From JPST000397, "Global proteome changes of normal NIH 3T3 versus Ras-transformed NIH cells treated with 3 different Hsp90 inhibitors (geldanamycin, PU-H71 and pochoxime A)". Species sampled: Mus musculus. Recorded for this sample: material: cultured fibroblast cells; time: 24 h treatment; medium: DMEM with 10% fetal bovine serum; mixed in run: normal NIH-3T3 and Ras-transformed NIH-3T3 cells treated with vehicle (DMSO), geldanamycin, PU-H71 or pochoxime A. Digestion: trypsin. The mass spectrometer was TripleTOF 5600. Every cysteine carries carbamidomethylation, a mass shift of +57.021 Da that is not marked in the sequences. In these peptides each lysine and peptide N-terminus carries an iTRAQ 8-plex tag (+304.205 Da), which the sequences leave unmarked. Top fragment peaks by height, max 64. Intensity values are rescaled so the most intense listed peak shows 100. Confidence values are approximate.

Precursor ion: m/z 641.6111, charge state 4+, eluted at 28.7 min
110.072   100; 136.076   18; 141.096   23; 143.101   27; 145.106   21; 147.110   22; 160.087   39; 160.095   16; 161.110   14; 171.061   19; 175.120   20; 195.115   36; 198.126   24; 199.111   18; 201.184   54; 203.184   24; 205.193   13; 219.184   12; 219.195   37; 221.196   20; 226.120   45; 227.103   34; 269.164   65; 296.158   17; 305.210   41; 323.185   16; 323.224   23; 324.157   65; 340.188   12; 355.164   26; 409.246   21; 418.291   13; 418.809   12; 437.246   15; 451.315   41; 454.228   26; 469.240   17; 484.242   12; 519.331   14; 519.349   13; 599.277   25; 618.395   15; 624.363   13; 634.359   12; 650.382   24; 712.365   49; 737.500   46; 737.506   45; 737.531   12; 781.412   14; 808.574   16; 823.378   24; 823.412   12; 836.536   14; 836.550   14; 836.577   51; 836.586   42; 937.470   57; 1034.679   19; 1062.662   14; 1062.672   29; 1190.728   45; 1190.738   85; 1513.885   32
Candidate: KVPEQPPELPQLDSQHL
P(correct): 99%
Modifications: only the fixed ones
Elemental formula: C101[13C]14H187N29[15N]2O34
Monoisotopic mass: 2562.4267 Da
Protein match: Nucleobindin-1 (Nucb1, Q02819)
Residues: 443-459
Ion assignments: H immonium at 110.072; y3++ at 199.111; y2 at 269.164; intact tag at 305.210; int. PPE at 324.157; int. PEL at 340.188; int. VPEQ at 454.228; y8++ at 469.240; y4 at 484.242; y5 at 599.277; y6 at 712.365; b1 at 737.506; a2 at 808.574; b2 at 836.586; y8 at 937.470; a4 at 1034.679; b4 at 1062.672; b5 at 1190.738; b8 at 1513.885